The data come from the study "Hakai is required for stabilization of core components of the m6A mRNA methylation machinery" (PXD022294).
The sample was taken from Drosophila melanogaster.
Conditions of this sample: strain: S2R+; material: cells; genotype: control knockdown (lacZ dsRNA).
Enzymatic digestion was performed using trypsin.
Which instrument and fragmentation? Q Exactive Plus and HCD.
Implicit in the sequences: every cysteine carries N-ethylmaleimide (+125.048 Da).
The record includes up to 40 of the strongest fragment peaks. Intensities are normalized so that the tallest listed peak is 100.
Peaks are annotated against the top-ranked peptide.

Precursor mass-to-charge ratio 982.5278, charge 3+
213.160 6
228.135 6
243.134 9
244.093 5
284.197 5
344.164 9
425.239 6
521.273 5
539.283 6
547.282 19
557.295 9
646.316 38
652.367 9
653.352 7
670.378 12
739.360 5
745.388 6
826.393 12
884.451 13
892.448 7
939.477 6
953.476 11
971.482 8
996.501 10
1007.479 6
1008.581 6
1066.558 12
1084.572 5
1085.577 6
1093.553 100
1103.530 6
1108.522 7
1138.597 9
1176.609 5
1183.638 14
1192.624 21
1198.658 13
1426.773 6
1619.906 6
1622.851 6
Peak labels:
- internal IV, 213.160
- internal LN, 228.135
- b2, 243.134
- b5-H2O, 539.283
- y10++, 547.282
- b5, 557.295
- b6-H2O, 652.367
- y12++, 653.352
- b6, 670.378
- y6, 739.360
- y14-H2O++, 745.388
- y7, 826.393
- y16++, 892.448
- y8, 939.477
- y9, 996.501
- b10, 1008.581
- y10, 1093.553
- y22++, 1138.597
- y11, 1192.624
- b16-H2O, 1622.851
ID: ELLNSLPGALGPYLDSIVPGISYSLNDK (confidence 90%)
Formula: C134H213N31O43; Calculated monoisotopic mass: 2944.5434 Da; Share of listed intensity explained: 59%; Protein: Cullin-associated NEDD8-dissociated protein 1 (Cand1, Q9VKY2); Residues: 456-483; Protein's organism: Drosophila melanogaster